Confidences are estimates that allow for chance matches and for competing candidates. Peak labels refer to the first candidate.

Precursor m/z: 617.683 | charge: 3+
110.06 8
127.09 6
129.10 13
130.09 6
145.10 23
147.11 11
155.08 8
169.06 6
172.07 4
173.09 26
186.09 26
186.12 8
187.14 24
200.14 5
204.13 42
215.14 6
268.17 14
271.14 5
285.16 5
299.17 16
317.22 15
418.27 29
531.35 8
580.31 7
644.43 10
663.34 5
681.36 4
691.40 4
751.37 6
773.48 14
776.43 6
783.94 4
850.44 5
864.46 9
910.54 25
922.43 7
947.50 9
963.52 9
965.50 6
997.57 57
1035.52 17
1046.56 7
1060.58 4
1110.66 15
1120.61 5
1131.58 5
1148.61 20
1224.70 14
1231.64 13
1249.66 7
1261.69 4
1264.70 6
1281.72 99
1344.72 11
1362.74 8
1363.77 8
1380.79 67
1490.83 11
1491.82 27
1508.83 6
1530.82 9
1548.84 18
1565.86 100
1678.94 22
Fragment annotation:
- y1 +K, 147.11
- y2 +G, 204.13
- y3 +I, 317.22
- y4 +T, 418.27
- y5 +I, 531.35
- y6 +L, 644.43
- y7 +E, 773.48
- y8 +H, 910.54
- y9 +S, 997.57
- y10 +I, 1110.66
- y11 +N, 1224.70
- y12 +G, 1281.72
- y13 +V, 1380.79
- y14 +Q, 1508.83
- y15 +G, 1565.86
- y16 +I, 1678.94
- b2 +AT, 173.09
- y1-H2O, 129.10
- y1-NH3, 130.09
- y2-H2O, 186.12
- y12-NH3, 1264.70
- y13-NH3, 1363.77
- y14-H2O, 1490.83
- y14-NH3, 1491.82
- y15-NH3, 1548.84
- b2-H2O, 155.08
- b3-H2O, 268.17
- a2, 145.10
- int(GN), 172.07
- int(GQ), 186.09
- int(TI-CO), 187.14
- int(TI), 215.14
- int(VGN), 271.14
- int(GQV), 285.16
- int(IGQ), 299.17
Best candidate: ATIGQVGNISHELITIGK
Certainty: 99%
Calculated monoisotopic mass: 1850.0262 Da | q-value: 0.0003 | Neutral mass: 1850.027 Da | Residues the ladder does not order: A1-T2

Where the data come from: The digestion used trypsin. What were the spectra measured on? Orbitrap Exploris 480.